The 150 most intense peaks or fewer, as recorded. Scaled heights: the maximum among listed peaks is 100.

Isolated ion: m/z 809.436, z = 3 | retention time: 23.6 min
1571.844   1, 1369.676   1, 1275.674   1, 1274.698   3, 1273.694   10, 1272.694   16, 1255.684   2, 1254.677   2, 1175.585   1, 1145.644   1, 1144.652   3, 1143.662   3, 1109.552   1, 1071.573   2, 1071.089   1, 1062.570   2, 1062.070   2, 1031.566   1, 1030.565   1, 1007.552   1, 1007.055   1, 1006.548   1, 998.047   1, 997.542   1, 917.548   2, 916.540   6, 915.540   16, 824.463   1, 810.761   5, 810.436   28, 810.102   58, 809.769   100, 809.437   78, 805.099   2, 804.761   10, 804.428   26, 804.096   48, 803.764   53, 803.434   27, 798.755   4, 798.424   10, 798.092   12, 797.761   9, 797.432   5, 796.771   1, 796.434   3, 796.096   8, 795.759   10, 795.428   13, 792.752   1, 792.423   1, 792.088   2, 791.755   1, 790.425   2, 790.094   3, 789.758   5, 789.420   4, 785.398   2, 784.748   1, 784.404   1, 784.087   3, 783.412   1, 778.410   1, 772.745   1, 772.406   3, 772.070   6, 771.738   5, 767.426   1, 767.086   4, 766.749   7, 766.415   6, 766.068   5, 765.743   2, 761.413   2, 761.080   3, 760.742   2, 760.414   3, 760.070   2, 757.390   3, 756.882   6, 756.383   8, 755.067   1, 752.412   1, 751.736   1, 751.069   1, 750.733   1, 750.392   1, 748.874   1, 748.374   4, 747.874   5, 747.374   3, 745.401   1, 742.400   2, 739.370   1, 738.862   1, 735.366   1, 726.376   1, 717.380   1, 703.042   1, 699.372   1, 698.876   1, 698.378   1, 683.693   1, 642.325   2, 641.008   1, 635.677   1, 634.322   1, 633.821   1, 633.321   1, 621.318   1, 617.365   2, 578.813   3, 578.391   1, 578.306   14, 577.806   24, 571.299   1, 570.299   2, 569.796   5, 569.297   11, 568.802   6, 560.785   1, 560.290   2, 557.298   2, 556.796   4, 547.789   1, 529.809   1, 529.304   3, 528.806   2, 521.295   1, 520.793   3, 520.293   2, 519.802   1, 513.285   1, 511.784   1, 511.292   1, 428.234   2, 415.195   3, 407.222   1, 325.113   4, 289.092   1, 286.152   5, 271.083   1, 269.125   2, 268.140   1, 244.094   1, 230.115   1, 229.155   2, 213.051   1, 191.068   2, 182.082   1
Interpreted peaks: 617.365 is y6, 915.540 is y9, 1030.565 is y10, 1143.662 is y11, 1272.694 is y12, 1571.844 is y15, 1006.548 is y18++, 1071.089 is y19++, 286.152 is b2, 415.195 is b3, 428.234 is b6++, 520.293 is b8++, 577.806 is b9++, 642.325 is b10++, 698.876 is b11++, 756.383 is b12++, 1254.677 is y12-H2O, 997.542 is y18-H2O++, 1062.070 is y19-H2O++, 268.140 is b2-H2O, 269.125 is b2-NH3, 511.292 is b8-H2O++, 511.784 is b8-NH3++, 568.802 is b9-H2O++, 569.297 is b9-NH3++, 633.321 is b10-H2O++, 633.821 is b10-NH3++, 747.374 is b12-H2O++, 747.874 is b12-NH3++, 803.434 is precursor-H2O+++, 803.764 is precursor-NH3+++, 809.437 is precursor+++, 230.115 is int(QT), 520.793 is b8++ M+1, 521.295 is b8++ M+2, 569.796 is b9-NH3++ M+1, 570.299 is b9-NH3++ M+2, 578.306 is b9++ M+1, 578.813 is b9++ M+2, 634.322 is b10-NH3++ M+1, 699.372 is b11++ M+1, 748.374 is b12-NH3++ M+1, 748.874 is b12-NH3++ M+2, 756.882 is b12++ M+1, 757.390 is b12++ M+2, 804.096 is precursor-NH3+++ M+1, 804.428 is precursor-NH3+++ M+2, 804.761 is precursor-NH3+++ M+3, 809.769 is precursor+++ M+1, 810.102 is precursor+++ M+2, 810.436 is precursor+++ M+3, 916.540 is y9 M+1, 917.548 is y9 M+2, 998.047 is y18-H2O++ M+1, 1007.055 is y18++ M+1, 1007.552 is y18++ M+2, 1031.566 is y10 M+1, 1062.570 is y19-H2O++ M+1, 1255.684 is y12-H2O M+1, 1273.694 is y12 M+1, 1274.698 is y12 M+2
Candidate: ERERQRLADELDAARKQTGAL, high, 90%
Modified residues: none | Formula: C99H172N36O35 | Explained intensity: 73% | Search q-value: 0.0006 | Neutral mass: 2425.286 Da | Order taken from the database: E1-R2, R4-R6, L7-A8, A13-R15, K16-L21

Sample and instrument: Biological source: Nitrospira moscoviensis. Conditions of this sample: strain: M-1; genome: NZ_CP011801.1; material: cells; medium: NOB mineral salts medium with nitrite; setting: membrane bioreactor, steady state; extract: membrane protein fraction (DDM solubilised). The peptides result from digestion with chymotrypsin. MS used: Q Exactive.